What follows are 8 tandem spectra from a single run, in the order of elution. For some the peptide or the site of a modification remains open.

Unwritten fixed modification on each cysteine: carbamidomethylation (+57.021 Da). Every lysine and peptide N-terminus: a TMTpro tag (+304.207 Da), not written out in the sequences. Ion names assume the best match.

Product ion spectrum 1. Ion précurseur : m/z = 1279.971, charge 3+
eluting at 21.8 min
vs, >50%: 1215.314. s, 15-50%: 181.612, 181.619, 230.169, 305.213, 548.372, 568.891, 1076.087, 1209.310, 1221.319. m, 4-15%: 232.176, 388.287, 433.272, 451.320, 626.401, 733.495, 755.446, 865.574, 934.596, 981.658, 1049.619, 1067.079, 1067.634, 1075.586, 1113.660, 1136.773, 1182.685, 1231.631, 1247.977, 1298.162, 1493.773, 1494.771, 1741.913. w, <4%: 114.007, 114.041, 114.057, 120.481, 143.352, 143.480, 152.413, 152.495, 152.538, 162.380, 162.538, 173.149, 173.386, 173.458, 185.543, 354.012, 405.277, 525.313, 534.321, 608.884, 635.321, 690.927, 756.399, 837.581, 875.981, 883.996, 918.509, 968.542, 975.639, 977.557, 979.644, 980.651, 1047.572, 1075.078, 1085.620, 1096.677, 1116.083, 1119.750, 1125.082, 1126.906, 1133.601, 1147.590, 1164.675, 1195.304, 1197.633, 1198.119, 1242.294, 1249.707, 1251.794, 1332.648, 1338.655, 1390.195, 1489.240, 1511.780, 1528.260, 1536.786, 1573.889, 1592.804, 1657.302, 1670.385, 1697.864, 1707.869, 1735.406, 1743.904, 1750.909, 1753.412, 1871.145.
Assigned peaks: no assignments
Proposed peptide: none found

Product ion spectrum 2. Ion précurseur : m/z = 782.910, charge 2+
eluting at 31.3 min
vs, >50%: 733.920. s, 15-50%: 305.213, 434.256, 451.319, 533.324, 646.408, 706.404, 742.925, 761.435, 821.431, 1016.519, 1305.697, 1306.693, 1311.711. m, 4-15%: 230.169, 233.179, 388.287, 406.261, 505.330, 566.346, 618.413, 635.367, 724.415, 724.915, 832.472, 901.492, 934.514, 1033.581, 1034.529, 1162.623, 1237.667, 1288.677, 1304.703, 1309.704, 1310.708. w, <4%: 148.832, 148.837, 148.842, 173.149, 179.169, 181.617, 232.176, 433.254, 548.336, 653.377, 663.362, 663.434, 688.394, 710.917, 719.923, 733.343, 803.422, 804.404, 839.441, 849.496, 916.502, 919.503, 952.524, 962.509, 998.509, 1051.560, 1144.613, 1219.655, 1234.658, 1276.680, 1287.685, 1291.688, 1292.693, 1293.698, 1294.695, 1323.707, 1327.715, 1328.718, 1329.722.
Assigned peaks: no assignments
Proposed peptide: unidentified

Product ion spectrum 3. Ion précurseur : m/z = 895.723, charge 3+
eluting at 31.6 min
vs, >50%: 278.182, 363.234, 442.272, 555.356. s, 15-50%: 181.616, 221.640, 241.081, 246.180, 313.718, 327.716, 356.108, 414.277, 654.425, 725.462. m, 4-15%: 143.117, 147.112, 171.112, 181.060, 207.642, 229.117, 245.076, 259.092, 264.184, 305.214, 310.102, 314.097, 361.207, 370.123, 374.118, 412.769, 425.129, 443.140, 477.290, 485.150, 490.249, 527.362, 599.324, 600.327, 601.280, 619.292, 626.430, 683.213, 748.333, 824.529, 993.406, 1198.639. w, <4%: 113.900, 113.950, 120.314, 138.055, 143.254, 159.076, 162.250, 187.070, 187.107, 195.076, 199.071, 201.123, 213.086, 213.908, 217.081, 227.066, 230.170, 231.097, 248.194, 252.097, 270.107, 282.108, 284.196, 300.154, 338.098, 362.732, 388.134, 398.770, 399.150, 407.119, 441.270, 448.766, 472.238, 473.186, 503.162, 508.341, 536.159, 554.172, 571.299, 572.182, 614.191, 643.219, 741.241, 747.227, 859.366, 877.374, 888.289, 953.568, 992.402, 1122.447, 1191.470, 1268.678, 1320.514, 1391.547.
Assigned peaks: no assignments
Proposed peptide: unassigned

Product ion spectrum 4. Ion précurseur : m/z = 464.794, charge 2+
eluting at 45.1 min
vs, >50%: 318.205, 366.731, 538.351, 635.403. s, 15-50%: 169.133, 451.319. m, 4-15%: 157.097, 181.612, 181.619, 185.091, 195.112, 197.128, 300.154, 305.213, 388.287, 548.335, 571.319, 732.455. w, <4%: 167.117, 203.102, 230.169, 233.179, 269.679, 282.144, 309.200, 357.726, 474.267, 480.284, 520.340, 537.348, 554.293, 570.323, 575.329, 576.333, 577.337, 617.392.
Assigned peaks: no assignments
Proposed peptide: none found

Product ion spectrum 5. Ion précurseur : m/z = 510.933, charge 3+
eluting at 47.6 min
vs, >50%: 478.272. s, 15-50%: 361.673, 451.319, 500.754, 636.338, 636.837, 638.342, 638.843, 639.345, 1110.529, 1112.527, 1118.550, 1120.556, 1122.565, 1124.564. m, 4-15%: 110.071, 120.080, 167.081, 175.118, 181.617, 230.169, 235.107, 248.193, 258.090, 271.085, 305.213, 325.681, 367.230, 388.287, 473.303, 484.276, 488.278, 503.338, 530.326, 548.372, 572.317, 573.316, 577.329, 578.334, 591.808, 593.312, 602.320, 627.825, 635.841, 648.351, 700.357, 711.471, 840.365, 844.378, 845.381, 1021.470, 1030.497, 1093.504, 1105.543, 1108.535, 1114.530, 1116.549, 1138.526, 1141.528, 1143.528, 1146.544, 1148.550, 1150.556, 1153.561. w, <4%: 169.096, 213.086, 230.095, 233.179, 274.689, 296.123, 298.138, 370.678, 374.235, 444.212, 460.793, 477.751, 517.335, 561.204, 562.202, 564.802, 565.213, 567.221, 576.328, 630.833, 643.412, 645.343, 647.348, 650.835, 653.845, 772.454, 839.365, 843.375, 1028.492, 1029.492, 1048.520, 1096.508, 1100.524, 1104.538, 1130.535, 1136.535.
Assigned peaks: no assignments
Proposed peptide: no reliable match

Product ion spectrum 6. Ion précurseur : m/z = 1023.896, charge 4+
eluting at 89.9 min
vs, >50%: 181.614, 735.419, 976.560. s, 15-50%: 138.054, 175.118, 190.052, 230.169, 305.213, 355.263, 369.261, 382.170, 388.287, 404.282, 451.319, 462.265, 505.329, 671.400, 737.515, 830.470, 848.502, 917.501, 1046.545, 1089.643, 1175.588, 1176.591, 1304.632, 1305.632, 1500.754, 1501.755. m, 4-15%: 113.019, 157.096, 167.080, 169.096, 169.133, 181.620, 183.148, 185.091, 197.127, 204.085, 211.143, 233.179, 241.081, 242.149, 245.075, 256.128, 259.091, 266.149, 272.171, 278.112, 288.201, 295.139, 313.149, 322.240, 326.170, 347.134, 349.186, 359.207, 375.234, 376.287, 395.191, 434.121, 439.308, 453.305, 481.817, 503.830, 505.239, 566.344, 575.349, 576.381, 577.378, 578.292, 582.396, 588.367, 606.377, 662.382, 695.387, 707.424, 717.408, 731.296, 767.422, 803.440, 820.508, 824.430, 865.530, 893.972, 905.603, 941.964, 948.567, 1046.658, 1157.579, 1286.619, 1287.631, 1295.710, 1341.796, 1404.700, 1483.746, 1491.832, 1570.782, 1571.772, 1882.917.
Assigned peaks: no assignments
Proposed peptide: not identified

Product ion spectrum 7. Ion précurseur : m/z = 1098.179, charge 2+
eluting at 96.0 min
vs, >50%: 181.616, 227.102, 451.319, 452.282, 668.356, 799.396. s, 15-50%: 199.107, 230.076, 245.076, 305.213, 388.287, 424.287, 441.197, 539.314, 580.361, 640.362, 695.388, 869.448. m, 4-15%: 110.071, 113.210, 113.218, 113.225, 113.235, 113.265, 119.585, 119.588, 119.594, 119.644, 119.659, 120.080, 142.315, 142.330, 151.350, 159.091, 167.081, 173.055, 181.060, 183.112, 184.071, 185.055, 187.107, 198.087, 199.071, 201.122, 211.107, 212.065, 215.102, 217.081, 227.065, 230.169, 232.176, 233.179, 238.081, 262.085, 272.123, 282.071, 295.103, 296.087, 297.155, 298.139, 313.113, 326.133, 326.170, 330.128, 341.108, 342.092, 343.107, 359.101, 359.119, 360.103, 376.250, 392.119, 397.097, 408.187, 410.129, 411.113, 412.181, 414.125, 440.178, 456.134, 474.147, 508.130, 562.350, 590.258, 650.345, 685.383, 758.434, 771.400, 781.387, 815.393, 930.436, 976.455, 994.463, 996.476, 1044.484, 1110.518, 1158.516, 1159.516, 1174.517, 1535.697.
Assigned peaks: no assignments
Proposed peptide: unidentified

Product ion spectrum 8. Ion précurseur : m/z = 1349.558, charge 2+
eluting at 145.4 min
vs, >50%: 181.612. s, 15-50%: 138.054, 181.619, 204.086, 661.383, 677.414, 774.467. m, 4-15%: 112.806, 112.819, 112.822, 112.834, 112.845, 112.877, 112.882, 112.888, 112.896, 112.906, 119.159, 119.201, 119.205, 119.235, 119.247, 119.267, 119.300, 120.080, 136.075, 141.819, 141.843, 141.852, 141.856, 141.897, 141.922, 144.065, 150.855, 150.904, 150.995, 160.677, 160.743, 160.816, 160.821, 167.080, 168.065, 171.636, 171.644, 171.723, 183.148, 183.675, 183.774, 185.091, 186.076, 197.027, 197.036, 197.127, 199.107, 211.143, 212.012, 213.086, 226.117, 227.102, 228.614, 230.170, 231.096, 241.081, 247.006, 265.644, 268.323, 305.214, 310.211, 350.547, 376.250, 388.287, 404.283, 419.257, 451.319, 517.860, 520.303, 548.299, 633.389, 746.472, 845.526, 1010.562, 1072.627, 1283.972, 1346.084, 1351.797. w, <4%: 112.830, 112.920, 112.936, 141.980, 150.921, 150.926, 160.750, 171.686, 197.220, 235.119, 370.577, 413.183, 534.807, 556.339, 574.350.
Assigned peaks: no assignments
Proposed peptide: unknown

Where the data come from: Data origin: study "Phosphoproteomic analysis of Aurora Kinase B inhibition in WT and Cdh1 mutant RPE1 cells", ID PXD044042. This sample is of Homo sapiens origin. Urea lysis, reduction/alkylation, LysC/trypsin digestion, TMT16 labelling, pooling, Fe-NTA phosphopeptide enrichment, StageTip desalting; hrMS2 on Orbitrap Eclipse (flow-through fractionated by basic reverse phase for RTS-SPS-MS3). Experimental condition: strain: RPE1; material: cells; tmt mix: wild type and Cdh1 mutant, barasertib and untreated. Enzymatic digestion was performed using trypsin. Fragment spectra were generated by HCD and measured on Orbitrap Eclipse.